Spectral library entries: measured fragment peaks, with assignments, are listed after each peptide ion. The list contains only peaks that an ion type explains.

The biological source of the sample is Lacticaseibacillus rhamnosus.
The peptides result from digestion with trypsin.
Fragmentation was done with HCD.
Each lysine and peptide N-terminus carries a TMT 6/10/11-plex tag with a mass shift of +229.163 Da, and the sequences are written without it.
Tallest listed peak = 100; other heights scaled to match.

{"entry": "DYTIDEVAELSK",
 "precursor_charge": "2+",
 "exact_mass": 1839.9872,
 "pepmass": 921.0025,
 "mzs": [230.170, 345.197, 376.276, 463.308, 576.393, 609.310, 722.392, 776.473, 837.420, 966.467, 1004.587, 1065.529, 1119.607, 1136.569, 1265.610, 1496.801],
 "intensities": [95, 57, 34, 54, 46, 39, 36, 46, 100, 79, 55, 47, 33, 27, 33, 24],
 "assignment": ["cleaved tag", "b1", "y1", "y2", "y3", "b3", "b4", "y5", "b5", "b6", "y7", "b7", "y8", "b8", "b9", "y11"]}
Posterior probability: 99%

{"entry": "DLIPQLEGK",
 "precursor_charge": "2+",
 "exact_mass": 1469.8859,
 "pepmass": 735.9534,
 "mzs": [226.119, 230.170, 345.197, 376.275, 430.286, 433.298, 450.772, 458.281, 543.370, 562.341, 571.366, 675.421, 796.479, 803.485, 900.535, 909.562, 1013.621, 1038.601, 1126.702],
 "intensities": [4, 19, 21, 6, 10, 19, 7, 50, 11, 8, 67, 10, 3, 3, 100, 4, 7, 3, 5],
 "assignment": ["int(PQ)", "cleaved tag", "b1", "y1", "a2", "y2", "y6++", "b2", "a3", "y3", "b3", "y4", "b5", "y5", "y6", "b6", "y7", "b7", "y8"]}
Posterior probability: 99%